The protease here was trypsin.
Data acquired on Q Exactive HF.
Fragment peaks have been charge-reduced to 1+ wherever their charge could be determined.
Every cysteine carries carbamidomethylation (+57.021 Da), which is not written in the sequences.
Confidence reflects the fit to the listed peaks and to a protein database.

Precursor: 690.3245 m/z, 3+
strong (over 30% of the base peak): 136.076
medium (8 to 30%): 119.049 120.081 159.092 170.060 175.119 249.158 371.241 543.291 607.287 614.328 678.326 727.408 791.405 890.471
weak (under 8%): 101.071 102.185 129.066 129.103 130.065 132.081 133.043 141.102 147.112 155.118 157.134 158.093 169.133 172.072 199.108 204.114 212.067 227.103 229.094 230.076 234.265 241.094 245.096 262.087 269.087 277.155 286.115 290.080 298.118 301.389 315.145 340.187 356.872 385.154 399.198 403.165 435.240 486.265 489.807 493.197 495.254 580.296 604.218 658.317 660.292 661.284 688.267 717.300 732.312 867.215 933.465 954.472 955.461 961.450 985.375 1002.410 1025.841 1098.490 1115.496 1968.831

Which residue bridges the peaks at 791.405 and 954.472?
Gap 163.067: tyrosine (Y), residue mass 163.063.

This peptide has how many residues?
Peptide length = 17 residues.

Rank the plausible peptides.
  WQCELGNNLYIAGDM[Oxidation]LR (99%)

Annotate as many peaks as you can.
101.07 = immonium Q | 129.07 = int(AG) | 133.04 = immonium C(cam) | 136.08 = immonium Y | 158.09 = y1-NH3 | 159.09 = immonium W | 172.07 = int(GN) | 175.12 = y1 | 229.09 = int(NN) | 249.16 = int(LY-CO) | 262.09 = int(CE-CO) | 277.16 = int(LY) | 286.12 = int(GNN) | 290.08 = int(CE) | 298.12 = b2-NH3 | 315.15 = b2 | 371.24 = y3-CH4SO | 385.15 = int(CEL-H2O) | 399.20 = int(LGNN) | 403.17 = int(CEL) | 435.24 = y3 | 486.27 = y4-CH4SO | 543.29 = y5-CH4SO | 604.22 = b4 | 607.29 = y5 | 614.33 = y6-CH4SO | 678.33 = y6 | 717.30 = b5 | 727.41 = y7-CH4SO | 791.41 = y7 | 890.47 = y8-CH4SO | 954.47 = y8 | 985.38 = b8-NH3 | 1002.41 = b8 | 1115.50 = b9

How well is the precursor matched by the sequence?
Since the calculated m/z is 690.3242, the error works out to +0.5 ppm.